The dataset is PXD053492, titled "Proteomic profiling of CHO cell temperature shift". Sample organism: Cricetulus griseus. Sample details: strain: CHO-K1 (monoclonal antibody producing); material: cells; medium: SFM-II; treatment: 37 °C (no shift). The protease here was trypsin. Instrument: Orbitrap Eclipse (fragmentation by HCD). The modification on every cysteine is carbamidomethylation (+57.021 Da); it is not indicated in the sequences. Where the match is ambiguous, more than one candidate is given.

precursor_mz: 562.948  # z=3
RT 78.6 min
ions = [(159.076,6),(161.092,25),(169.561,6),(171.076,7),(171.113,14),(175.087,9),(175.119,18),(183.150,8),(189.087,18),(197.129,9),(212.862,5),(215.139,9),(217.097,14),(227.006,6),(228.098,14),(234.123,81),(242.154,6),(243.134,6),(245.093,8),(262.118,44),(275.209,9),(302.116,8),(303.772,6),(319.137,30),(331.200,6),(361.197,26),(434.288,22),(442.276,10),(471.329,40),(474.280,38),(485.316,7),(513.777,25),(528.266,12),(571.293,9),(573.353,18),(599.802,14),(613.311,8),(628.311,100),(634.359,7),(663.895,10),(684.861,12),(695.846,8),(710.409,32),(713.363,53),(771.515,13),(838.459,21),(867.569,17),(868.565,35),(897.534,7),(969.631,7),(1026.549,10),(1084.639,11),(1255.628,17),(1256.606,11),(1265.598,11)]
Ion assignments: 175.119 -> y1, 361.197 -> y2, 474.280 -> y3, 573.353 -> y4, 710.409 -> y5, 838.459 -> y6, 1026.549 -> y8, 513.777 -> y8^2, 571.293 -> y9^2, 599.802 -> y10^2, 1255.628 -> y11, 628.311 -> y11^2, 684.861 -> y12^2, 713.363 -> y13^2, 262.118 -> b2, 319.137 -> b3, 245.093 -> b2-17, 302.116 -> b3-17, 234.123 -> a2, 161.092 -> internal ST-28, 171.076 -> internal ST-18, 171.113 -> internal GI, 189.087 -> internal ST
Possible peptides:
#1 NFGIGGDSTQHVLWR | 0.99
Calculated monoisotopic mass: 1685.8274 Da; Cleavages seen: 12 of 14; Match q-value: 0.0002; Termini: one end was not made by the enzyme; Residues whose order the peaks leave open: N1-F2, S8-T9